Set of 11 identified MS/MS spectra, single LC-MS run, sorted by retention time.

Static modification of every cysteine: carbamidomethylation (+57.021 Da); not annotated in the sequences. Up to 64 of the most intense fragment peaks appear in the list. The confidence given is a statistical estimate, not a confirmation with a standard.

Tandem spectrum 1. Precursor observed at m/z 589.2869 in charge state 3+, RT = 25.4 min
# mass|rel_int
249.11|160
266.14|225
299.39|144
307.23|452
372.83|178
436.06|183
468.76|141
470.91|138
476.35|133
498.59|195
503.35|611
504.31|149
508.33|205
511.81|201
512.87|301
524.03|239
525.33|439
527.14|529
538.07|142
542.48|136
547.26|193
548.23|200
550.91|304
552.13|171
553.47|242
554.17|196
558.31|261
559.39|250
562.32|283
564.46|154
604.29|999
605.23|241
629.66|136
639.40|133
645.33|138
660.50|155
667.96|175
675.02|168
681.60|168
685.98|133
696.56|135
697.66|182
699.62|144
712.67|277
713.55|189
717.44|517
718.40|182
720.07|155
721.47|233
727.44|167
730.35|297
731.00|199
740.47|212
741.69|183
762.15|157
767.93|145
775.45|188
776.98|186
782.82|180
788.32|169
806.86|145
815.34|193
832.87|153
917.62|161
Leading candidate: HQKTHGCSILPAECK
Probability: 99%
Other contenders: none close
Marked peaks: 307.23 y2 | 436.06 y3 | 604.29 y5 | 717.44 y6 | 917.62 y8 | 266.14 b2 | 468.76 b8 2+ | 525.33 b9 2+ | 730.35 b13 2+ | 249.11 b2-NH3 | 605.23 y5 13C | 718.40 y6 13C

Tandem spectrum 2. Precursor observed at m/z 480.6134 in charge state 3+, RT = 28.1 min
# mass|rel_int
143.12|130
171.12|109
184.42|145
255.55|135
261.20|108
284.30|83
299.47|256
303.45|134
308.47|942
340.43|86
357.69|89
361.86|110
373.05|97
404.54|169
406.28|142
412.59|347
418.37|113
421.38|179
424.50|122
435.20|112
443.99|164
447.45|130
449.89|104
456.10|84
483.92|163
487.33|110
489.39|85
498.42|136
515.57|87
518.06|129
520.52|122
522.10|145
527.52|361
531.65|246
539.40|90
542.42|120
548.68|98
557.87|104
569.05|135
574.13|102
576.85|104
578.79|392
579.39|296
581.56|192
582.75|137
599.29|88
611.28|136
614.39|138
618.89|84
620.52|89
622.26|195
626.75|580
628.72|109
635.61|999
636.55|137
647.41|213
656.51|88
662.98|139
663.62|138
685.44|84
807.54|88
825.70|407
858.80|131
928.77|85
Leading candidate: GIINAIKDPDAKGK
Probability: 95%
Other contenders: none close
Marked peaks: 308.47 y6 2+ | 522.10 y10 2+ | 578.79 y11 2+ | 635.61 y12 2+ | 171.12 b2 | 284.30 b3 | 825.70 b8 | 618.89 b12 2+ | 647.41 b13 2+ | 143.12 a2

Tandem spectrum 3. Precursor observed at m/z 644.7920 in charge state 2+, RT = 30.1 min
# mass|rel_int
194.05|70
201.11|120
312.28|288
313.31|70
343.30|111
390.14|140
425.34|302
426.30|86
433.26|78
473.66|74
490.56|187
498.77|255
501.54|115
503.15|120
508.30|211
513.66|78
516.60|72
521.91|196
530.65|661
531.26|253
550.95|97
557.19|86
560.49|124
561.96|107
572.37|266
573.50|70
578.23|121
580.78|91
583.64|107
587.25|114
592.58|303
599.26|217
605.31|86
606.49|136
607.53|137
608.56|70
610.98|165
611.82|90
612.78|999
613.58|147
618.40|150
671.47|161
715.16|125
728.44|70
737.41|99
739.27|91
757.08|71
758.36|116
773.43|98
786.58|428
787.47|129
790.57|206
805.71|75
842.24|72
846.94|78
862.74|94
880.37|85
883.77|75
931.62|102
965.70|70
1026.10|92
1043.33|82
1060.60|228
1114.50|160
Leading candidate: DINCDVM(ox)IHR
Probability: 99%
Other contenders: none close
Marked peaks: 312.28 y2 | 425.34 y3 | 572.37 y4 | 671.47 y5 | 786.58 y6 | 473.66 y7 2+ | 1060.60 y8 | 530.65 y8 2+ | 343.30 b3 | 503.15 b4 | 618.40 b5 | 1114.50 b9 | 201.11 a2 | 426.30 y3 13C | 573.50 y4 13C | 787.47 y6 13C

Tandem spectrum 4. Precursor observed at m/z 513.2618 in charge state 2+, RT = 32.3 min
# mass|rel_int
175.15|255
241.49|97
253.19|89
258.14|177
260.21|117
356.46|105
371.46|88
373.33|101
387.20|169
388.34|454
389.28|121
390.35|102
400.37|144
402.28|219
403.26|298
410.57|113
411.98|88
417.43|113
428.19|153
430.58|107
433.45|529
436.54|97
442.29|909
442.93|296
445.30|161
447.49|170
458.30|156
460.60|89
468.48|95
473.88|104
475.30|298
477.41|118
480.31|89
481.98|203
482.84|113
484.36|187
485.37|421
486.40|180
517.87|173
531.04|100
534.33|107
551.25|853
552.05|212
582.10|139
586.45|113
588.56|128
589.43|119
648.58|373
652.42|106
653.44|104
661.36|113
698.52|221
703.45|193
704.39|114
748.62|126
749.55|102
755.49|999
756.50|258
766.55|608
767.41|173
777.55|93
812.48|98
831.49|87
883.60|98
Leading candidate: AAQGFYNVR
Probability: 99%
Other contenders: none close
Marked peaks: 175.15 y1 | 388.34 y3 | 551.25 y4 | 698.52 y5 | 755.49 y6 | 883.60 y7 | 442.29 y7 2+ | 475.30 b5 | 534.33 y4-NH3 | 253.19 b3-H2O | 458.30 b5-NH3 | 389.28 y3 13C | 552.05 y4 13C | 756.50 y6 13C

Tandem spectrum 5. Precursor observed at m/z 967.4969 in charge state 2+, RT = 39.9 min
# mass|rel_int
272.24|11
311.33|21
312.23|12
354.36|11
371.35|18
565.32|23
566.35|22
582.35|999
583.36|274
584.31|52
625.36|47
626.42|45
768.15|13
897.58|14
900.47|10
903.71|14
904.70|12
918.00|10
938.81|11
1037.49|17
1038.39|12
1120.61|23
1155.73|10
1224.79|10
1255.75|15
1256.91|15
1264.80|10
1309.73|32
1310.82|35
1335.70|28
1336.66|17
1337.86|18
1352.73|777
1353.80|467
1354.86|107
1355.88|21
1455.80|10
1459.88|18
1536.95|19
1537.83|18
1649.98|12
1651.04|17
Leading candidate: KRNPEPWETVDPNVPR
Probability: 99%
Other contenders: none close
Marked peaks: 272.24 y2 | 582.35 y5 | 1309.73 y11 | 625.36 b5 | 1352.73 b11 | 565.32 y5-NH3 | 1120.61 b9-H2O | 1335.70 b11-NH3 | 583.36 y5 13C | 1336.66 b11-NH3 13C | 1353.80 b11 13C

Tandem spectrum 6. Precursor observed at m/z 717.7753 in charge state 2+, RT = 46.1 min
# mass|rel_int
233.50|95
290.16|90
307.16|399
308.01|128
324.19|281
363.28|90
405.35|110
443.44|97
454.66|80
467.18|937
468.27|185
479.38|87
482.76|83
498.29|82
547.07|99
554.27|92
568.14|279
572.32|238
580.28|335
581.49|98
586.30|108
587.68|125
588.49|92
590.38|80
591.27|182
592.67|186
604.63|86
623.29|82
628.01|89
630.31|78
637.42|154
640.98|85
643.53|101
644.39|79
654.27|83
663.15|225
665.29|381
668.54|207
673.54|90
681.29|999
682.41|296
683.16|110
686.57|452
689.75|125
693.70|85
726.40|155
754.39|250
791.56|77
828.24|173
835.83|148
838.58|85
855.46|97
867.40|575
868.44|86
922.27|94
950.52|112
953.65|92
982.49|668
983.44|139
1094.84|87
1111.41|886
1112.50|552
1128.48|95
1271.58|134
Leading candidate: YCEDWTICCK
Probability: 99%
Other contenders: none close
Marked peaks: 307.16 y2 | 467.18 y3 | 580.28 y4 | 681.29 y5 | 867.40 y6 | 982.49 y7 | 1111.41 y8 | 1271.58 y9 | 324.19 b2 | 568.14 b4 | 754.39 b5 | 855.46 b6 | 1128.48 b8 | 290.16 y2-NH3 | 468.27 y3 13C | 682.41 y5 13C | 868.44 y6 13C | 983.44 y7 13C | 1112.50 y8 13C

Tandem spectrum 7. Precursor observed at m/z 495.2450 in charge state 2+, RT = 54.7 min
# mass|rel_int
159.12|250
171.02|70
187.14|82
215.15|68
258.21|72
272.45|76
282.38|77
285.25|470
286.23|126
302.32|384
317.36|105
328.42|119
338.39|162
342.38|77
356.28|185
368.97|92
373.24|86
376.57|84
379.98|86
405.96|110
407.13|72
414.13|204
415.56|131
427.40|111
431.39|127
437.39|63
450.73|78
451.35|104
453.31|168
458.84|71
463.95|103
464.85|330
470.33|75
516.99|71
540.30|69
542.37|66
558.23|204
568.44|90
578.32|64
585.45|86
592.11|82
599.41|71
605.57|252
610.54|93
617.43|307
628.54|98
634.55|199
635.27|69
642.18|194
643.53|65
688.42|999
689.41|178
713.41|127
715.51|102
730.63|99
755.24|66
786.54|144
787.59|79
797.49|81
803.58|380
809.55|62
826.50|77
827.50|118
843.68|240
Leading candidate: WDAWNGLK
Probability: 99%
Other contenders: none close
Marked peaks: 317.36 y3 | 431.39 y4 | 617.43 y5 | 688.42 y6 | 803.58 y7 | 302.32 b2 | 373.24 b3 | 843.68 b7 | 786.54 y7-NH3 | 713.41 b6-NH3 | 826.50 b7-NH3 | 689.41 y6 13C | 787.59 y7-NH3 13C

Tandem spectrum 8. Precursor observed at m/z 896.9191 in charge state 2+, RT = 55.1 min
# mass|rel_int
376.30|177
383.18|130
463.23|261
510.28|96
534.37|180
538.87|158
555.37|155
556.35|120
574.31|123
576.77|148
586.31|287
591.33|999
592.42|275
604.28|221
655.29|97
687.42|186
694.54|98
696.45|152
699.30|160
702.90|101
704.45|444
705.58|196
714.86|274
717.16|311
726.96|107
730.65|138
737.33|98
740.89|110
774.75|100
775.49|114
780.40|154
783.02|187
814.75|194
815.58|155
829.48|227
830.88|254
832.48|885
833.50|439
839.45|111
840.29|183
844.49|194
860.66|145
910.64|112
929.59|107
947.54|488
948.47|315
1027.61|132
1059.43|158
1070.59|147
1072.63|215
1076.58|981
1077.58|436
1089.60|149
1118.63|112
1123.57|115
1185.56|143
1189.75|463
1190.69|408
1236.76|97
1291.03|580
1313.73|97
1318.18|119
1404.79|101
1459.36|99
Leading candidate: DLCNTLEDQLGACKR
Probability: 99%
Other contenders: none close
Marked peaks: 463.23 y3 | 534.37 y4 | 591.33 y5 | 704.45 y6 | 832.48 y7 | 947.54 y8 | 1076.58 y9 | 538.87 y9 2+ | 1189.75 y10 | 1404.79 y12 | 702.90 y12 2+ | 783.02 y13 2+ | 839.45 y14 2+ | 604.28 b5 | 1089.60 b9 | 574.31 y5-NH3 | 687.42 y6-NH3 | 586.31 b5-H2O | 699.30 b6-H2O | 829.48 b7-NH3 | 1185.56 b10-NH3 | 592.42 y5 13C | 705.58 y6 13C | 833.50 y7 13C | 948.47 y8 13C | 1077.58 y9 13C | 1190.69 y10 13C

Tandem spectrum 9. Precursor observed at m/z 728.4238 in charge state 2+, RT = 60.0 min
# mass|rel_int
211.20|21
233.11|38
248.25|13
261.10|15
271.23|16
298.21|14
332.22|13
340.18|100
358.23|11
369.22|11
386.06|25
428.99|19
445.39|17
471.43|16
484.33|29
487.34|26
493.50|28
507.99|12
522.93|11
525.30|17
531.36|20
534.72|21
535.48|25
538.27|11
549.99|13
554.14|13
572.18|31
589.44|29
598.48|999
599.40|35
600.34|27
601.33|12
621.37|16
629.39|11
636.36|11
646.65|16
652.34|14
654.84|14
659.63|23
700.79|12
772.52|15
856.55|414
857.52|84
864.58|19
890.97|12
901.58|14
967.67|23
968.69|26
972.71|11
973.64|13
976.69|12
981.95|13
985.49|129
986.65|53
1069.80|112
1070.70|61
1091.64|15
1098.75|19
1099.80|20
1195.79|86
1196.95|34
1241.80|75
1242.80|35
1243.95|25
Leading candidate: FLPLEPWQIGKK
Probability: 99%
Other contenders: none close
Marked peaks: 856.55 y7 | 985.49 y8 | 493.50 y8 2+ | 1195.79 y10 | 598.48 y10 2+ | 967.67 y8-H2O | 968.69 y8-NH3 | 484.33 y8-H2O 2+ | 589.44 y10-H2O 2+ | 340.18 b3-H2O | 233.11 a2 | 572.18 a5 | 857.52 y7 13C | 986.65 y8 13C | 1196.95 y10 13C

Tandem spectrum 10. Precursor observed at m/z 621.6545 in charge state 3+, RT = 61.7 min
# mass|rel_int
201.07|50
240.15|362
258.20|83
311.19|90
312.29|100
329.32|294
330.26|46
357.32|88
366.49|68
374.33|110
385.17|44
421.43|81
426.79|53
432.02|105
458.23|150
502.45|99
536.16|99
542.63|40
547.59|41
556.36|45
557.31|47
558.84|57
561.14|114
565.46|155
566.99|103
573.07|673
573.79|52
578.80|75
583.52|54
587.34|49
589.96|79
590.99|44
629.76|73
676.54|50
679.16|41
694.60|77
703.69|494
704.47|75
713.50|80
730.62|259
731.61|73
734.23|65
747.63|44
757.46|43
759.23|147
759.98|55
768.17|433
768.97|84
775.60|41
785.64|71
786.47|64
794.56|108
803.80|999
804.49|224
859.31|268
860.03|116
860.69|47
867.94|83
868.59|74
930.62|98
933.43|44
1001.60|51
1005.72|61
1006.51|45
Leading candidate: (ac)-SQAEFEKAAEEVKNLK
Probability: 99%
Other contenders: none close
Marked peaks: 374.33 y3 | 502.45 y4 | 730.62 y6 | 930.62 y8 | 1001.60 y9 | 565.46 y10 2+ | 703.69 y12 2+ | 768.17 y13 2+ | 803.80 y14 2+ | 536.16 y14 3+ | 867.94 y15 2+ | 258.20 b2 | 329.32 b3 | 458.23 b4 | 432.02 b7 2+ | 933.43 b8 | 859.31 b15 2+ | 573.07 b15 3+ | 357.32 y3-NH3 | 583.52 y5-H2O | 713.50 y6-NH3 | 759.23 y13-H2O 2+ | 240.15 b2-H2O | 312.29 b3-NH3 | 587.34 b5-H2O | 311.19 b3-H2O or y8 3+ | 731.61 y6 13C

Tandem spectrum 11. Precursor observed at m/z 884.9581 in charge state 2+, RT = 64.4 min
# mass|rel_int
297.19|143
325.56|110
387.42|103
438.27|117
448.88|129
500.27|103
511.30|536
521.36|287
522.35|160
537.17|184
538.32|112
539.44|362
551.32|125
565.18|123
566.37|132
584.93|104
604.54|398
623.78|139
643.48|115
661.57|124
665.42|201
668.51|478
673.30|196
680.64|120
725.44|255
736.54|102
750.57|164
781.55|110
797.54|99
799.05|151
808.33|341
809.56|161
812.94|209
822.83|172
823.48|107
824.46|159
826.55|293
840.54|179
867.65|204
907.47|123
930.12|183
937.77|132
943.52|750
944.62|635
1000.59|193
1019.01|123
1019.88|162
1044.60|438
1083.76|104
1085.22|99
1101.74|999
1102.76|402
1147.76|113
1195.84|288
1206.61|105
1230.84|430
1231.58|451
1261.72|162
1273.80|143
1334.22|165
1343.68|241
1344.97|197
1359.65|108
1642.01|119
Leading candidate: (pyro)-QWKIEGTPLETVQEK
Probability: 99%
Other contenders: none close
Marked peaks: 604.54 y5 | 943.52 y8 | 1044.60 y9 | 1101.74 y10 | 1230.84 y11 | 1343.68 y12 | 736.54 y13 2+ | 539.44 b4 | 668.51 b5 | 725.44 b6 | 826.55 b7 | 387.42 y3-NH3 | 1083.76 y10-H2O | 521.36 b4-H2O | 1147.76 b10-H2O | 1102.76 y10 13C

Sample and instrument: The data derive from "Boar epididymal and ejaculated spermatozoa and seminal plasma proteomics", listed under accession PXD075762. The specimen is from Sus scrofa domesticus. The study characterises the proteomes of boar epididymal spermatozoa, ejaculated spermatozoa and seminal plasma to identify seminal plasma proteins bound to ejaculated sperm. Pooled samples from several boars were separated by SDS-PAGE into 20 gel bands each, and each band was analysed by nanoLC-MS/MS, in technical triplicate for the sperm samples. Sample conditions: strain: Pietrain; material: epididymal spermatozoa; health: mature fertile; fraction: gel band 19; extract: SDS extraction, SDS-PAGE in-gel tryptic digest. For digestion, trypsin was used. The measurements used LTQ Orbitrap Velos as the mass spectrometer and CID for fragmentation. The fragment scans are low resolution (about ±0.5 m/z).